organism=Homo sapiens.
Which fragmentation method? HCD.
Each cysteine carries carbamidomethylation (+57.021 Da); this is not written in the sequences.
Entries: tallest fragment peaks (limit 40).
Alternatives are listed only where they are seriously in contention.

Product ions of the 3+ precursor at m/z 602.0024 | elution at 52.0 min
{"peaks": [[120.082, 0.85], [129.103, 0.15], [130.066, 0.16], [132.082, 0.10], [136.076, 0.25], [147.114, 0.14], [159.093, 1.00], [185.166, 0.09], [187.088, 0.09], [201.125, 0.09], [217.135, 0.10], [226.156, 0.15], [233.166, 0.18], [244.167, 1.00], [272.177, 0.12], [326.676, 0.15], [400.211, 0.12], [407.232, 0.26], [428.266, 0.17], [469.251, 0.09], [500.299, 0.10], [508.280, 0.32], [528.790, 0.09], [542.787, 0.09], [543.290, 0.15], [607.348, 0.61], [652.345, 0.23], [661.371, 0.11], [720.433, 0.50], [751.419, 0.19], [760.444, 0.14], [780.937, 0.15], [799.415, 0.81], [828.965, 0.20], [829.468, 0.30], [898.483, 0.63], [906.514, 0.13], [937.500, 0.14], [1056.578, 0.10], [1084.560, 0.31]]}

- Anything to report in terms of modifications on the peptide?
  No, there is none to report.

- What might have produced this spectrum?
  #1 FPVRPSDVWIVTYPK | near certain, 99%

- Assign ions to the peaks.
  imm(F) 120.08 | y_1-H2O+ 129.10 | imm(Y) 136.08 | y_1+ 147.11 | imm(W) 159.09 | int(VT) 201.13 | a_2+ 217.14 | y_2-H2O+ 226.16 | y_2+ 244.17 | b_7++ 400.21 | y_3+ 407.23 | b_4+ 500.30 | y_4+ 508.28 | b_9++ 542.79 | y_5+ 607.35 | int(PVRPSD) 652.35 | y_6+ 720.43 | b_7+ 799.42 | y_14++ 828.97 | y_14++ 13C 829.47 | b_8+ 898.48 | y_7+ 906.51 | b_9+ 1084.56

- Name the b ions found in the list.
  b4, b7, b8 and b9.

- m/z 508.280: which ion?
  m/z 508.280 is due to y_4+, that is, the last 4 residues (TYPK), charge 1+.

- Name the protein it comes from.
  Sulfotransferase 4A1 (SULT4A1, Q9BR01), residues 41 to 55.

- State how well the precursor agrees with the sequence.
  Since the calculated m/z is 601.9979, the error works out to +7.4 ppm.